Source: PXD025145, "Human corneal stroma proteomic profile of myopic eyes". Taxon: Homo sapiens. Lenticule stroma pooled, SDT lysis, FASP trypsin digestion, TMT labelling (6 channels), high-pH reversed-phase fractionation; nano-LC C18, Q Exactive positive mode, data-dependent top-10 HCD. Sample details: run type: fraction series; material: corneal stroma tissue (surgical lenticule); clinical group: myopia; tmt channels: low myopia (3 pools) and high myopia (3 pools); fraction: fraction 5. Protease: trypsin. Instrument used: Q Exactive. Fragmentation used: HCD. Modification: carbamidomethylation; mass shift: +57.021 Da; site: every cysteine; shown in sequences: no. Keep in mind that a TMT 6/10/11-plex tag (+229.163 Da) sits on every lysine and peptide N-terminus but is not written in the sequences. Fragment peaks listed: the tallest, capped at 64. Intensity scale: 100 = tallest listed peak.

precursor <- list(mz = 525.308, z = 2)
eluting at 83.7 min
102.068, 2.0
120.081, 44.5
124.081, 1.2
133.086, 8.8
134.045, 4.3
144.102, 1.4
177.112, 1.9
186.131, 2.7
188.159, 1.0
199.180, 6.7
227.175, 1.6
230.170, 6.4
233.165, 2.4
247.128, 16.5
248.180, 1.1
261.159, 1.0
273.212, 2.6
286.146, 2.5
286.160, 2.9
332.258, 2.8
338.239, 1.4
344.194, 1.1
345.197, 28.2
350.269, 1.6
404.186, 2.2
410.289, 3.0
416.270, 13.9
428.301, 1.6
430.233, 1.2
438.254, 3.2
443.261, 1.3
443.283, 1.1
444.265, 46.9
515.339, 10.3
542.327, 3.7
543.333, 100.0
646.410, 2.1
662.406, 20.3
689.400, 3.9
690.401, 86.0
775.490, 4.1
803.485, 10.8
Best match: DVVFLLD
Estimated confidence: tentative, 50%
Other candidates: DVVFLID - tentative, 50%
Fragment annotation, assuming the first:
ion	m/z
y1+ +D	134.045
y2+ +L	247.128
b1+ +D	345.197
b2+ +V	444.265
b3+ +V	543.333
b4+ +F	690.401
b5+ +L	803.485
a2+	416.270
a3+	515.339
a4+	662.406
a5+	775.490
int(LL-CO)	199.180
int(LL)	227.175
int(FL-CO)	233.165
int(FL)	261.159
immonium F	120.081
whole tag	230.170